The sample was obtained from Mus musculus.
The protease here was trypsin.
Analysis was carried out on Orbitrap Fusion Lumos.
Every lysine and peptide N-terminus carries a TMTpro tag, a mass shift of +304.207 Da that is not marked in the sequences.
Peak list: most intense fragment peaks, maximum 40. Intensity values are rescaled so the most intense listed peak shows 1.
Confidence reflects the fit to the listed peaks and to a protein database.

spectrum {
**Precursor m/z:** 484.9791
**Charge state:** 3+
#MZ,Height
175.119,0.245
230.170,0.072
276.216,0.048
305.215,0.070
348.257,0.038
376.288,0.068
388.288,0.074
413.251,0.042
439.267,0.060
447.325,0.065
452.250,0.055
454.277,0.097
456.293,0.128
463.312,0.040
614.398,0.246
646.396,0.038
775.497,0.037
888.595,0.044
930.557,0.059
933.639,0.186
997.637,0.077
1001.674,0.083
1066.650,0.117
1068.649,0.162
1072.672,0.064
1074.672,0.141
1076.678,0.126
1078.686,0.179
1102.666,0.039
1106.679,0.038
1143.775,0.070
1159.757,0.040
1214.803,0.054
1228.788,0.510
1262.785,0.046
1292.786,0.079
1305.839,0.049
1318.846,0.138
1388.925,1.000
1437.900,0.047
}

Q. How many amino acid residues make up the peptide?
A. 7 residues in total.

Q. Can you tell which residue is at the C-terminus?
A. Arginine, R.

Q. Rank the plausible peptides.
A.
1. M[Oxidation]LKPLAR | 99%

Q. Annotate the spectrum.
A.
  175.119 y1
  456.293 y4
  888.595 y5
  1001.674 y6
  452.250 b1
  997.637 b3
  439.267 y4-17
  933.639 b3-64
  1076.678 b4-18
  1143.775 b5-64
  305.215 whole tag

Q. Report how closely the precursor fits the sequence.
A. Theoretical m/z 484.9787; mass error +0.8 ppm.

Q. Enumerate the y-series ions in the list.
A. y1, y4, y5 and y6.